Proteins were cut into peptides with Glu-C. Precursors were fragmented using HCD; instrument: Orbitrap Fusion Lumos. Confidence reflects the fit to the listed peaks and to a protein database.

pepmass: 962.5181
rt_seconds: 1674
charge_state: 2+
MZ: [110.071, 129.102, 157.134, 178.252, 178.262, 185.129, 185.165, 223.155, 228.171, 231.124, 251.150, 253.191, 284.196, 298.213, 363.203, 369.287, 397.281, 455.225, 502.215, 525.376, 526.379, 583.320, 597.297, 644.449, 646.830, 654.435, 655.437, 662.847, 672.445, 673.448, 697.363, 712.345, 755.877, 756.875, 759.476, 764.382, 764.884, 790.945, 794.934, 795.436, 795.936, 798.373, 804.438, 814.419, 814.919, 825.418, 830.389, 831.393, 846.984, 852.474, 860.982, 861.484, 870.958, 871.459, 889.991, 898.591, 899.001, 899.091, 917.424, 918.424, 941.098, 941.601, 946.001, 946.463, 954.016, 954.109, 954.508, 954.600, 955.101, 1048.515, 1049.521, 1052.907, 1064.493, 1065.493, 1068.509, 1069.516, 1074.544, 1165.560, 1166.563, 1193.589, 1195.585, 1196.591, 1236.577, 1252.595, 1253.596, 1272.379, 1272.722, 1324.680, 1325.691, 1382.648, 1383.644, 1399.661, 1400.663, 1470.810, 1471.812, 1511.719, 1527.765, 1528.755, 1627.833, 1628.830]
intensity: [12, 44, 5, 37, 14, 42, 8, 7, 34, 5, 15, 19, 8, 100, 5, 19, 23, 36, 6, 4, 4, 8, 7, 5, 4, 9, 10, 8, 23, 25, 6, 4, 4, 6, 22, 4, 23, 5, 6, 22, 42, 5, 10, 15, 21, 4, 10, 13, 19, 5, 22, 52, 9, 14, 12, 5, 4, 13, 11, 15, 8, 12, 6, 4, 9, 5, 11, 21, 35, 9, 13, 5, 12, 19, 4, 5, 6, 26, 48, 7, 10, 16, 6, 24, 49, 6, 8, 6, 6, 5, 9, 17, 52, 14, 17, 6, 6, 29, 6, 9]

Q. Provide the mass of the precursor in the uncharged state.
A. 1923.022 Da, obtained as 2 × (m/z − 1.00728).

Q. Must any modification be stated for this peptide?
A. Modifications to report: none.

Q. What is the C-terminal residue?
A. Glutamate, symbol E.

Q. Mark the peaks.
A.
y4	455.225
y5 +K	583.320
y6 +N	697.363
y7 +Q	825.418
y9 +NE	1068.509
y10 +P	1165.560
y11 +S	1252.595
y12 +F	1399.661
y13 +K	1527.765
y13(2+)	764.382
b2 +LA	185.129
b3 +I	298.213
b4 +V	397.281
b5 +K	525.376
b6 +F	672.445
b7 +S	759.476
b6-18	654.435
b12-17	1324.680
b12-17(2+)	662.847
b14-18(2+)	794.934
a2	157.134
a4	369.287
a6	644.449
internal AIV	284.196
internal KFS	363.203
H immonium	110.071
y9 13C	1069.516
b12-17 13C	1325.691

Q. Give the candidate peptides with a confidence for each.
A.
1) LAIVKFSPNEQNKHIGE | high

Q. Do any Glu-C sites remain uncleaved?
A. The number of missed sites is 1: after E10.

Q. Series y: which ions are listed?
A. y4, y5, y6, y7, y9, y10, y11, y12 and y13.